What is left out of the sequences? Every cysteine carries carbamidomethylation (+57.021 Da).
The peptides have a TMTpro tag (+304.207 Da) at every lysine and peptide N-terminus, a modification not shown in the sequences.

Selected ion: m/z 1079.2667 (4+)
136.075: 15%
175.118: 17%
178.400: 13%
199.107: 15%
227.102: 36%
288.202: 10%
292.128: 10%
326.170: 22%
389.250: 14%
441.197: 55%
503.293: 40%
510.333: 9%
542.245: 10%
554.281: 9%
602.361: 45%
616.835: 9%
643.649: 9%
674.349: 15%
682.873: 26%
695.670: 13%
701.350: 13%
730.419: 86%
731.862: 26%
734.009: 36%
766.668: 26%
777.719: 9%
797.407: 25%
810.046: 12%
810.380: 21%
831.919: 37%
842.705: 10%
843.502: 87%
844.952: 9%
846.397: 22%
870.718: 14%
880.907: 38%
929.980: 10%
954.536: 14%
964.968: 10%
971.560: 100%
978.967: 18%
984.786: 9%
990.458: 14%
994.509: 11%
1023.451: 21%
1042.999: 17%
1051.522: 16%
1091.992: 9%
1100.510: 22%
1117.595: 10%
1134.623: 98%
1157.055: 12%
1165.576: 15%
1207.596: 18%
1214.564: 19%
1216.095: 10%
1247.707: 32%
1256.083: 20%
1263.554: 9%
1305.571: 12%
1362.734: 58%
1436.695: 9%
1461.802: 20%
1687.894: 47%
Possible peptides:
1) RKGS(+79.97)DDDGGDS(+79.97)PVQDIDTPEVDLYQLQVNTLR	99%
PTMs: phosphorylation on S4 and phosphorylation on S11; Formula: C164[13C]14H289N45[15N]4O70P2; Calculated monoisotopic mass: 4313.0387 Da; Precursor mass error: -0.2 ppm; Protein: Histone deacetylase complex subunit SAP30 (SAP30, O75446); Order not fixed by the main ion series: R1-D5, G8-D10, S11-Q14, I16-D17, P19-E20
Explained peaks: 175.118 y1 +R, 288.202 y2 +L, 389.250 y3 +T, 503.293 y4 +N, 602.361 y5 +V, 730.419 y6 +Q, 843.502 y7 +L, 971.560 y8 +Q, 1134.623 y9 +Y, 1247.707 y10 +L, 1362.734 y11 +D, 1461.802 y12 +V, 1687.894 y14 +PE, 616.835 b5++, 674.349 b6++ +D, 731.862 b7++ +D, 846.397 b10++ +GGD, 1091.992 b14++, 766.668 b15+++ +D, 1263.554 b17++ +ID, 842.705 b17+++, 954.536 y8-NH3, 1117.595 y9-NH3, 510.333 b4-H3PO4++, 682.873 b7-H3PO4++, 797.407 b10-H3PO4++, 880.907 b11-H3PO4++, 978.967 b13-H3PO4++, 1042.999 b14-H3PO4++, 1100.510 b15-H3PO4++, 1157.055 b16-H3PO4++, 1214.564 b17-H3PO4++, 1305.571 b18-NH3++, 199.107 internal TP, 227.102 internal PE, 292.128 internal YQ, 326.170 internal PEV, 441.197 internal PEVD, 554.281 internal PEVDL, 136.075 immonium Y

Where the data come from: Species sampled: Homo sapiens. Conditions of this sample: extract: phosphopeptide enrichment (Fe-NTA). Digestion of the proteins employed trypsin. Measured on Orbitrap Fusion Lumos (HCD).